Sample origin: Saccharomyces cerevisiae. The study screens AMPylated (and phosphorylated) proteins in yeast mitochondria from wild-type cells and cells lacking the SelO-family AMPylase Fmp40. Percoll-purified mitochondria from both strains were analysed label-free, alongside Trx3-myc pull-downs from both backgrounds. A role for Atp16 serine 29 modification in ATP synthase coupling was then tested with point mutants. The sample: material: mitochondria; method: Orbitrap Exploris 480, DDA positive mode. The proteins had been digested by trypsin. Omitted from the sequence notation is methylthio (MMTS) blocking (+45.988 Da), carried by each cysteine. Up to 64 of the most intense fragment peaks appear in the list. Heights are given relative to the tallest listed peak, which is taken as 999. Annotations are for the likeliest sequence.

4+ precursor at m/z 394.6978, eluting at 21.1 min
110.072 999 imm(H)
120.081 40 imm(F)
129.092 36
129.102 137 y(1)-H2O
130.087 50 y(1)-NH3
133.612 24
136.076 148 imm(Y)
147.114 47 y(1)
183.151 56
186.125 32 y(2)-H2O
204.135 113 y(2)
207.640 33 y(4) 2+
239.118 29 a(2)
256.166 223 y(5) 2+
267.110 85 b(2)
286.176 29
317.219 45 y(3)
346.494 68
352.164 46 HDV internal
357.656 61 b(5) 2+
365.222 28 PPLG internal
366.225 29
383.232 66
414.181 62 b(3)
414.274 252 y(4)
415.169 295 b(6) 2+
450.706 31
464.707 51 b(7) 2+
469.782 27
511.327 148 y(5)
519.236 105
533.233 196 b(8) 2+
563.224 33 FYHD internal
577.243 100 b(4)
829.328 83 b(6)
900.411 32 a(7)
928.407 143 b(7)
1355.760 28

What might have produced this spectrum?
HEFYHDVHPPLGK
Confidence in the match: almost certain
Next best: -

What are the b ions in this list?
b2, b3, b4, b5, b6, b7 and b8.

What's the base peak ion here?
The ion observed at m/z 110.072 is imm(H). It represents the immonium ion of histidine.

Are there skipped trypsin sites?
None.

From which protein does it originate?
Dolichyl-phosphate-mannose--protein mannosyltransferase 2 (PMT2, P31382), residues 106 to 118; the same sequence is also encoded elsewhere (other genes: 1).